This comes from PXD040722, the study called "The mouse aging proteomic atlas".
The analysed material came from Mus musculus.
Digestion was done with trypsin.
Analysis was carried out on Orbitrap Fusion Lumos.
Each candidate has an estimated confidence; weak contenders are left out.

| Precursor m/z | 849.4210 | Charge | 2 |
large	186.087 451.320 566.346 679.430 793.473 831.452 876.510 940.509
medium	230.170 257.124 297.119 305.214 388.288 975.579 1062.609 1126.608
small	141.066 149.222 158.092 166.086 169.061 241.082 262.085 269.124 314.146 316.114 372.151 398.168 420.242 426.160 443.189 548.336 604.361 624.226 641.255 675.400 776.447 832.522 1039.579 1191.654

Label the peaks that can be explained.
451.32 [y1 +K(tmtpro)], 566.35 [y2 +D], 679.43 [y3 +L], 793.47 [y4 +N], 940.51 [y5 +M(ox)], 1039.58 [y6 +V], 1126.61 [y7 +S], 186.09 [b2 +AN], 257.12 [b3 +A], 314.15 [b4 +G], 443.19 [b5 +E], 548.34 [y2-H2O], 776.45 [y4-NH3], 876.51 [y5-CH4SO], 975.58 [y6-CH4SO], 1062.61 [y7-CH4SO], 1191.65 [y8-CH4SO], 169.06 [b2-NH3], 297.12 [b4-NH3], 426.16 [b5-NH3], 641.26 [b7-H2O], 158.09 [a2], 262.09 [internal M(ox)N], 316.11 [internal GEE], 372.15 [internal NAGE], 305.21 [tag ion]

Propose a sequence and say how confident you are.
1. ANAGEESVM(ox)NLDK(tmtpro) (confidence 0.99)